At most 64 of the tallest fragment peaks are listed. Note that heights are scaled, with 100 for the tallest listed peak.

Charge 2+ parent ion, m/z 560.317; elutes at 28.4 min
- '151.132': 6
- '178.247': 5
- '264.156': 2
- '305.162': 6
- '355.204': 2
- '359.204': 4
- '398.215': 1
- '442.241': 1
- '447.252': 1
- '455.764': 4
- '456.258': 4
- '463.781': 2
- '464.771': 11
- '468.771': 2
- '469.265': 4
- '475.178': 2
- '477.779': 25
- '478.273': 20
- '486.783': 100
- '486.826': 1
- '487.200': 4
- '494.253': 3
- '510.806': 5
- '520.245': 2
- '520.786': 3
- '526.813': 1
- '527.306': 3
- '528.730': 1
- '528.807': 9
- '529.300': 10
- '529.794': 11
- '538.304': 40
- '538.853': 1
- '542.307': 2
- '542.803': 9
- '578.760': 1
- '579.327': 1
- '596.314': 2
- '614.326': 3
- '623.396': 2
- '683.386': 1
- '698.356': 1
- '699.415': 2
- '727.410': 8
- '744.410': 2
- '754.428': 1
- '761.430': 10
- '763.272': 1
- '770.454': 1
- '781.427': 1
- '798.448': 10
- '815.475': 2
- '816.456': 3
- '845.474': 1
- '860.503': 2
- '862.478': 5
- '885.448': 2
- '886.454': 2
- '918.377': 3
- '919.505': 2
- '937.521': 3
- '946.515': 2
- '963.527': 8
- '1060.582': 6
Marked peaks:
* 761.430 = y(7)
* 862.478 = y(8)
* 963.527 = y(9)
* 359.204 = b(3)
* 456.258 = b(4)
* 614.326 = b(6)
* 727.410 = b(7)
* 798.448 = b(8)
* 477.779 = b(9)^2
* 305.162 = y(2)-NH3
* 744.410 = y(7)-NH3
* 596.314 = b(6)-H2O
* 355.204 = b(7)-H2O^2
* 781.427 = b(8)-NH3
* 937.521 = b(9)-NH3
* 468.771 = b(9)-H2O^2
* 469.265 = b(9)-NH3^2
* 699.415 = a(7)
* 770.454 = a(8)
Possible peptides:
1. RTTPGTLARF: 99%
Modified residues: none | Calculated mass: 1118.6196 Da | Bond coverage: 8 of 9 | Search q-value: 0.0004 | Protein match: Cleavage and polyadenylation specificity factor subunit 2 (CPSF2, Q9P2I0) | Residues: 358-367

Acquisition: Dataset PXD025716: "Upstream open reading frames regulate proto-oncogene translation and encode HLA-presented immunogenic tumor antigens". The sample derives from Homo sapiens. Sample conditions: material: CD34-enriched hematopoietic progenitor cells from mobilized blood; clinical group: benign (no hematological malignancy); extract: HLA class I peptides (W6/32 immunoaffinity); method: nano-LC-MS/MS, Orbitrap Fusion Lumos, CID, positive. Digestion protocol: none (no protease). Spectra were acquired by CID fragmentation.